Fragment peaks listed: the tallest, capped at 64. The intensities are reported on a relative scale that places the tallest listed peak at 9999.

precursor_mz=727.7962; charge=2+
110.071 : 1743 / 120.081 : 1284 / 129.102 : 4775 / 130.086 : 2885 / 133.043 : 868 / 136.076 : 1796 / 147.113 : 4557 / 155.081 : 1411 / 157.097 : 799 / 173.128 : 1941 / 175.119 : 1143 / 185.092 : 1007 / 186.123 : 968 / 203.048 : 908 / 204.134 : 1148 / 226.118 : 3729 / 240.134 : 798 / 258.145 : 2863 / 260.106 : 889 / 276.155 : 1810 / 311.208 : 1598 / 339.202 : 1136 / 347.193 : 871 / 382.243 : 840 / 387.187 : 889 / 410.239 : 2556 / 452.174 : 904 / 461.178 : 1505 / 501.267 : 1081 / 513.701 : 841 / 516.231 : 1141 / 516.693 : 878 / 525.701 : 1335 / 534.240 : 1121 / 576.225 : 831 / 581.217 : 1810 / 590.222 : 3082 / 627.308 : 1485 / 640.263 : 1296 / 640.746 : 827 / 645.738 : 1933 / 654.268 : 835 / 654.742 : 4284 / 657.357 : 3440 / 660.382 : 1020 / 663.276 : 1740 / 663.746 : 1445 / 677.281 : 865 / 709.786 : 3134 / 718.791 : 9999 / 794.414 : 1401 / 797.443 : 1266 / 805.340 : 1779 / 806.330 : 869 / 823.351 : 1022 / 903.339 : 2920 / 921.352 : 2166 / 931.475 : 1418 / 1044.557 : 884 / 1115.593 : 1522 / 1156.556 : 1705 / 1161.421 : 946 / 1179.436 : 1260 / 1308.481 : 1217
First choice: EGLELPEDEEEK + a calcium ion in place of two protons (+37.947 Da) (site open) (prob. 0.90)
Ion assignments:
147.113,y1 +K
276.155,y2 +E
534.240,y4 +EE
663.276,y11++
677.281,b6
806.330,b7 +E
921.352,b8 +D
1179.436,b10 +EE
1308.481,b11 +E
129.102,y1-H2O
130.086,y1-NH3
258.145,y2-H2O
387.187,y3-H2O
516.231,y4-H2O
654.268,y11-H2O++
903.339,b8-H2O
1161.421,b10-H2O
718.791,prec-H2O++

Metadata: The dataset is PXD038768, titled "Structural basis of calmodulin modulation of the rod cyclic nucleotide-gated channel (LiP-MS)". Source species: Bos taurus. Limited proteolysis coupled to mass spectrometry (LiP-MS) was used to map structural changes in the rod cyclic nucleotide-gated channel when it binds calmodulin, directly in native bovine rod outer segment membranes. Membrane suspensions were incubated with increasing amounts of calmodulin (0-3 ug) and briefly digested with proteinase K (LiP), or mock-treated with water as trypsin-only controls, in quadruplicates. enzyme=trypsin. The spectra come from Orbitrap Exploris 480, and fragmentation was by HCD.